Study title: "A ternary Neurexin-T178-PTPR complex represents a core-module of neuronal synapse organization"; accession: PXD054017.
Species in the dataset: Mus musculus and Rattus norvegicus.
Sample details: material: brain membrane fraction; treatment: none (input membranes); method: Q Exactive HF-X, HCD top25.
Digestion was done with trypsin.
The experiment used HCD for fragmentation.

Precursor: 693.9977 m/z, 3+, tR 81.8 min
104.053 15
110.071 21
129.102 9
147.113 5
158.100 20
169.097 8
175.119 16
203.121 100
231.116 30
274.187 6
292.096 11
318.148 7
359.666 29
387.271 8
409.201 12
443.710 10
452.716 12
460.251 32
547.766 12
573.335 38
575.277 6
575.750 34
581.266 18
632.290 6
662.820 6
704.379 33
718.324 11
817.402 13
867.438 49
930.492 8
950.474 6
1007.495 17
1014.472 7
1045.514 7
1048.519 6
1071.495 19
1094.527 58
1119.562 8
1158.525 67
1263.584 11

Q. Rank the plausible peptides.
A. {"RSSSYHVSMDLLEDPTSR": 0.99}

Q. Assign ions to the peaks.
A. 175.119 y1 | 460.251 y4 | 575.277 y5 | 930.492 y8 | 1045.514 y9 | 581.266 b5 | 718.324 b6 | 359.666 b6^2 | 409.201 b7^2 | 452.716 b8^2 | 575.750 b10^2 | 1263.584 b11 | 632.290 b11^2 | 443.710 b8-18^2 | 104.053 imm M | 110.071 imm H
Looks chimeric with: MVSGM(+15.99)YMGELVR (2+), giving 231.116 b2 | 274.187 y2 | 318.148 b3 | 387.271 y3 | 573.335 y5 | 704.379 y6 | 867.438 y7 | 1014.472 y8 | 1071.495 y9 | 1158.525 y10